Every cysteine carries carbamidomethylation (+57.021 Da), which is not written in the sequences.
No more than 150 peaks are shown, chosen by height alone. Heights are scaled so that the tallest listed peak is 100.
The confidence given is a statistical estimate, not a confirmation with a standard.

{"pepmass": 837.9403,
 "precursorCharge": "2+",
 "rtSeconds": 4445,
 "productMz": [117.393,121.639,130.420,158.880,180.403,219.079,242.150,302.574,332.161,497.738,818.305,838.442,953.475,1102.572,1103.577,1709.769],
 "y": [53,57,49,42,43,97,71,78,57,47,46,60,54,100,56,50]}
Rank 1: SMLQILEEIRADEK
Confidence: uncertain
Explained peaks:
1102.572 → y9
219.079 → b2
332.161 → b3
1103.577 → y9 isotope

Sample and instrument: The sample was prepared from Aspergillus brasiliensis CBS 101740. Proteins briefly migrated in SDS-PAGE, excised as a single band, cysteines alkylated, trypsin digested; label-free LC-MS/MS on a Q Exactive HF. Conditions of this sample: strain: CBS 101740; material: conidia; treatment: pulsed light; dose: 1.24 J/cm2. The proteins had been digested by trypsin. Run on Q Exactive HF.